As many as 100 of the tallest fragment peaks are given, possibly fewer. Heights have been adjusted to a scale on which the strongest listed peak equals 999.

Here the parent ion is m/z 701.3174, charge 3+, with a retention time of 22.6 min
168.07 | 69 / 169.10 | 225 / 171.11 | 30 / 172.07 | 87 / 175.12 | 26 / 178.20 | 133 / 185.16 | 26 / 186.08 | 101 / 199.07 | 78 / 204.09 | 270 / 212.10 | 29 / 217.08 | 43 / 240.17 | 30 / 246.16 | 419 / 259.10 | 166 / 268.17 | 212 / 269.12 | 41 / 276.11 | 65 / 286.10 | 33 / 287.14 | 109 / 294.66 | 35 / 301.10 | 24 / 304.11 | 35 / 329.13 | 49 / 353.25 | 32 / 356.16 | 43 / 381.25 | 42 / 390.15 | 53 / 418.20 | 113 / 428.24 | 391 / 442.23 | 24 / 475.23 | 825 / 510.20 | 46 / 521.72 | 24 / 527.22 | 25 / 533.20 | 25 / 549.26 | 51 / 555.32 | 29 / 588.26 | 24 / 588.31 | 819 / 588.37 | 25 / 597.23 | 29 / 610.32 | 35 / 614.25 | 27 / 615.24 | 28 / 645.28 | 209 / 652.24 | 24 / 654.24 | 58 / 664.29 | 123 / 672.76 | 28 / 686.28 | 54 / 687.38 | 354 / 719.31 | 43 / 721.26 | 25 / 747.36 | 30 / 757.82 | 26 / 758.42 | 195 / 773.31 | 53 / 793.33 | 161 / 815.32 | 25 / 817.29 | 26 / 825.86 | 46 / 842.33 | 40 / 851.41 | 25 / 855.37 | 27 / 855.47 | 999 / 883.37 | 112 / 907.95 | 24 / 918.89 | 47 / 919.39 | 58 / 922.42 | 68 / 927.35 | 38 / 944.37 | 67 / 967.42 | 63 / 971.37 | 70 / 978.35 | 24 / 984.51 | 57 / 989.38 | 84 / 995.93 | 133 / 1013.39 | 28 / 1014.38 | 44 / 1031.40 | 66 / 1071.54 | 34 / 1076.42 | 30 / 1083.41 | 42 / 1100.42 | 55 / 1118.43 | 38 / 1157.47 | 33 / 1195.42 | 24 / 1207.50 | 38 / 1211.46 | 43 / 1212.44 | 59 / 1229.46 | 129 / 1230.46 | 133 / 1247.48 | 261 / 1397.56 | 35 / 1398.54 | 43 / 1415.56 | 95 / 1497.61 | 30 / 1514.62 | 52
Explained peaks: {"y9": 855.47, "y5": 475.23, "y6": 588.31, "y2": 246.16, "y9 2+": 428.24, "y7": 687.38, "b14": 1247.48, "internal PA": 169.10, "internal PAV": 268.17, "y8": 758.42, "b3": 259.10, "b14-NH3": 1230.46, "b14-H2O": 1229.46, "y4": 418.20, "b16": 1415.56, "b2": 172.07, "internal SE-H2O": 199.07, "y20 2+": 922.42, "b11": 944.37, "b12": 1031.40, "b8-NH3": 654.24, "y10": 984.51, "b13-H2O": 1100.42, "b17": 1514.62, "b6-NH3": 510.20, "b12-NH3": 1014.38, "internal SE": 217.08, "b4": 356.16, "b16-NH3": 1398.54, "internal PAVI": 381.25, "internal PGN": 269.12, "b11-NH3": 927.35, "b13": 1118.43, "b16-H2O": 1397.56, "y6 2+": 294.66, "internal SES": 304.11, "y11": 1071.54, "internal SES-H2O": 286.10, "internal AV": 171.11, "b17-NH3": 1497.61, "b7-NH3": 597.23, "b12-H2O": 1013.39, "b7": 614.25, "y1": 175.12, "b10": 815.32, "b6": 527.22}
Shortlist: {"GNSPGNSGGSESSEPAVIGGDAR": 0.99}
Modified residues: none
Precursor error: -0.2 ppm
Cleavages seen: 17 of 22
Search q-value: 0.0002

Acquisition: Biological source: Physcomitrium patens. The sample: material: gametophore; extract: endogenous peptides. Enzyme field: none; sample not digested. Fragmentation by HCD; spectra measured on Q Exactive HF.